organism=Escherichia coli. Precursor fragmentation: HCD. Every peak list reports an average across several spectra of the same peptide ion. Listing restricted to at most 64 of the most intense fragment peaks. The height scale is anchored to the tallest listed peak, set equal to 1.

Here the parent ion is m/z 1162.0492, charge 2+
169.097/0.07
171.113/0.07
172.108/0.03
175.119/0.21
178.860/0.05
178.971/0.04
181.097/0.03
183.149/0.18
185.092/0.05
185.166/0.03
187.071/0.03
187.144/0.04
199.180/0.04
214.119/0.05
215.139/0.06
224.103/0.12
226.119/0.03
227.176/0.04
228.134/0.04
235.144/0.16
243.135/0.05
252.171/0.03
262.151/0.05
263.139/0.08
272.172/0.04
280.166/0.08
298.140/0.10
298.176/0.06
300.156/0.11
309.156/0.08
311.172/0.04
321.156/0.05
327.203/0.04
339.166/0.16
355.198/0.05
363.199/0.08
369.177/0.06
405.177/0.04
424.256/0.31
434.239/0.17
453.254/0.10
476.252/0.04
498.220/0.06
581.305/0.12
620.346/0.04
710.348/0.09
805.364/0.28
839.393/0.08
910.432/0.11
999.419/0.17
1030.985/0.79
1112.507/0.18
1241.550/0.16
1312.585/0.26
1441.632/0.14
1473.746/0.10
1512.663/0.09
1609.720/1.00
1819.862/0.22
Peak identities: 175.119 (y1), 262.151 (y2), 363.199 (y3), 434.239 (y4), 581.305 (y5), 710.348 (y6), 839.393 (y7), 999.419 (y8), 1112.507 (y9), 1241.550 (y10), 1312.585 (y11), 1441.632 (y12), 1512.663 (y13), 1609.720 (y14), 805.364 (y14++), 1819.862 (y16), 910.432 (y16++), 1030.985 (y19++), 263.139 (b2), 235.144 (a2), 169.097 (int(PA)), 185.092 (int(SP)), 215.139 (int(EL-CO)), 243.135 (int(EL)), 280.166 (int(SPL-H2O)), 298.140 (int(PAE)), 298.176 (int(SPL)), 339.166 (int(PGSP)), 355.198 (int(GSPL)), 369.177 (int(PAEA)), 498.220 (int(PAEAE))
Top candidate: YVPGSPLPAEAELC(cam)EEFATSR (confidence 99%)
PTMs: carbamidomethylation on C14 | Matched intensity: 74% | Cleavages seen: 16 of 20 | Source protein: Galactonate operon transcriptional repressor (dgoR, P31460) | Position in protein: 22-42